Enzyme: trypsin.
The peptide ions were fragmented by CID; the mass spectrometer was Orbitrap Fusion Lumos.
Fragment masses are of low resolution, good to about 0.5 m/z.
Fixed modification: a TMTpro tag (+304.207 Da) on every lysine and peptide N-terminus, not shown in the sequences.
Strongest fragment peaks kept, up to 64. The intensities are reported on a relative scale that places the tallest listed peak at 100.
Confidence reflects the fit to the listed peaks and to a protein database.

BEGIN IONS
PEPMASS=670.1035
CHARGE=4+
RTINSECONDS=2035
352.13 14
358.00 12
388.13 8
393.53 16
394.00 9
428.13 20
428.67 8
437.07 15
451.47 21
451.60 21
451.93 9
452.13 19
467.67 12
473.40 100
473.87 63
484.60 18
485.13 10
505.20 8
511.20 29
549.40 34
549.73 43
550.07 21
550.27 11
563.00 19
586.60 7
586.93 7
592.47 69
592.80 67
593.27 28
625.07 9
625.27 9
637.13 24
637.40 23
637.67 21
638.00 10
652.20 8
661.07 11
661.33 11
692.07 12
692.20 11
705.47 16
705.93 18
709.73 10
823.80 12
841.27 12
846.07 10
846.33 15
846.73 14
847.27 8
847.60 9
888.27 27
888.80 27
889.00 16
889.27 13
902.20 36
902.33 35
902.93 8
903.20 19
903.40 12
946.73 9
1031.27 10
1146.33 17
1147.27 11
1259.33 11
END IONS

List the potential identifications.
HESGASIKIDEPLEGSEDR, probability 99%

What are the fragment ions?
592.47 is b11^3; 549.73 is b10^3; 902.20 is y8; 888.80 is b11^2; 451.60 is y8^2; 563.00 is y5; 1146.33 is y10; 393.53 is b5^2; 846.33 is y12^2; 437.07 is b6^2; 823.80 is b10^2; 692.07 is y6; 358.00 is b4^2; 1259.33 is y11; 1147.27 is y10 M+1; 1031.27 is y9; 709.73 is b8^2; 946.73 is y14^2; 902.93 is y13^2